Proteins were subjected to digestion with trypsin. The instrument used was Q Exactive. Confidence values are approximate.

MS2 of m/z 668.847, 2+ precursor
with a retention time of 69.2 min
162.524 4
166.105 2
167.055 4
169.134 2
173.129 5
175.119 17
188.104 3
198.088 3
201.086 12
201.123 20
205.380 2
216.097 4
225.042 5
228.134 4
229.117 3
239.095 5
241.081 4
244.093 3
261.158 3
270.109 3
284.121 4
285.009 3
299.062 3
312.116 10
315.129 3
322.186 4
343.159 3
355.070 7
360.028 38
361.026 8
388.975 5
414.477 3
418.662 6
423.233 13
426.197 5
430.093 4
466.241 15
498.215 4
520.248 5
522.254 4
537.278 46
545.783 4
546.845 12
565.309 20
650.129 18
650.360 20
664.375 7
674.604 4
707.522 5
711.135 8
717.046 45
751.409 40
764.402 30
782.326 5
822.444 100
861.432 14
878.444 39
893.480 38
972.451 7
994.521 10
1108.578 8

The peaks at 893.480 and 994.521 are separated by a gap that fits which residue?
The residue matching the gap of 101.041 is threonine (T), residue mass 101.048.

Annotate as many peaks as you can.
175.119 (y1); 466.241 (y3); 565.309 (y4); 664.375 (y5); 751.409 (y6); 822.444 (y7); 893.480 (y8); 994.521 (y9); 1108.578 (y10); 229.117 (b2); 343.159 (b3); 545.783 (y10-H2O²⁺); 426.197 (b4-H2O); 498.215 (b5-NH3); 201.123 (a2)

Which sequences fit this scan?
DLNTAASVVYQR
Estimated confidence: 99%